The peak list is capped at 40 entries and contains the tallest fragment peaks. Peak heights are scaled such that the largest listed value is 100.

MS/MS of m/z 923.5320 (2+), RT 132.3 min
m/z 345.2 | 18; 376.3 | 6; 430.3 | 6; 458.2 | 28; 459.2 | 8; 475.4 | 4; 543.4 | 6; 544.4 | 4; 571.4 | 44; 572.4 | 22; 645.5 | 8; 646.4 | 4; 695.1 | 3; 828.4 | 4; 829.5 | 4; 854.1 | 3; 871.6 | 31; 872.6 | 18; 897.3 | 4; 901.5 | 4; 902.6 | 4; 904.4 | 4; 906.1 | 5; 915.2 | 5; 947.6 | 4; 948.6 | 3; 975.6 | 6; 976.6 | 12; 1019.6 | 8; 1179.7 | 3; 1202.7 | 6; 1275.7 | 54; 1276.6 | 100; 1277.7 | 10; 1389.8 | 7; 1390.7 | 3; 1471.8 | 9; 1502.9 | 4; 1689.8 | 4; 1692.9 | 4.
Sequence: (+229.16)-DLLPC(+57.02)FPEGLVK(+229.16) (99%)
PTMs: a TMT 6/10/11-plex tag on the N-terminus, carbamidomethylation on C5 and a TMT 6/10/11-plex tag on K12 | Chemical formula: C80[13C]8H142N16[15N]2O22S | Precursor mass error: +1.0 ppm | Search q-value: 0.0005 | Protein match: RRP12-like protein (RRP12, Q5JTH9) | Organism: Homo sapiens | Precursor neutral mass: 1845.049 Da | Order not shown by the fragments: P4-C5, P7-E8, G9-L10
Explained peaks:
b1+ 345.2
y1+ 376.3
a2+ 430.3
b2+ 458.2
b2+ isotope 459.2
y2+ 475.4
a3+ 543.4
b3+ 571.4
b3+ isotope 572.4
y4+ 645.5
y4+ isotope 646.4
y10++ 695.1
b5+ 828.4
y6+ 871.6
y6+ isotope 872.6
a6+ 947.6
b6+ 975.6
y9+ 1275.7

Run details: The sample originates from Homo sapiens. The sample: fraction: 18. Digested with trypsin. The instrument was Orbitrap Fusion Lumos, and the fragmentation method was CID. MS2 resolution: low (0.5 m/z tolerance).